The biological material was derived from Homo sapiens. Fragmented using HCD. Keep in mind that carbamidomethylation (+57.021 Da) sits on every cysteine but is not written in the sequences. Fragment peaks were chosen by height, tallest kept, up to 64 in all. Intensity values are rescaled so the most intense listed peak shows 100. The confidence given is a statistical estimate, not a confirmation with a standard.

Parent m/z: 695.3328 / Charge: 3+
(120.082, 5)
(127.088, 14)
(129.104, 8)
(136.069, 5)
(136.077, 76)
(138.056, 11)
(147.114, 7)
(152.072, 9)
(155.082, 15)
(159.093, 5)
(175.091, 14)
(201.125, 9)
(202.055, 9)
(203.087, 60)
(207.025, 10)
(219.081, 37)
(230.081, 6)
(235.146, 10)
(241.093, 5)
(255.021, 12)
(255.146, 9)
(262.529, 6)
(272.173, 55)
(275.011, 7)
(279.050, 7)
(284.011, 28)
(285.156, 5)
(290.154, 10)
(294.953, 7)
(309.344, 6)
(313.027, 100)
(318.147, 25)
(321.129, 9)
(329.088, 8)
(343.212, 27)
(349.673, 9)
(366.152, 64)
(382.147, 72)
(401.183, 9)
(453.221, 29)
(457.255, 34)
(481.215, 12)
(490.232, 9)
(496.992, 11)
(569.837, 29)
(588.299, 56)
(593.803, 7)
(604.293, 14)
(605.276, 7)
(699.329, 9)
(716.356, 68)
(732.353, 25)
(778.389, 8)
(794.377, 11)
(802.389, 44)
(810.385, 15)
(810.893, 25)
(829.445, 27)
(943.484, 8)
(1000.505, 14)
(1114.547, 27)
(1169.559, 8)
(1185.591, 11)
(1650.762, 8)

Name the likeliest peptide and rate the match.
#1 AM(ox)YVPGYTANGNIQMNAPR, confident, 99%

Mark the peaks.
136.077 is immonium Y | 155.082 is b2-64 | 219.081 is b2 | 255.146 is y2-17 | 272.173 is y2 | 285.156 is internal-GNI | 318.147 is b3-64 | 343.212 is y3 | 382.147 is b3 | 453.221 is a4 | 457.255 is y4 | 481.215 is b4 | 490.232 is internal-PGYTA | 588.299 is y5 | 699.329 is y6-17 | 716.356 is y6 | 802.389 is y15^2 | 829.445 is y7 | 943.484 is y8 | 1000.505 is y9 | 1114.547 is y10 | 1185.591 is y11

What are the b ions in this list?
b2, b3 and b4.

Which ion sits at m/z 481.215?
The peak at m/z 481.215 is b4: the first 4 residues (AMYV), charge 1+.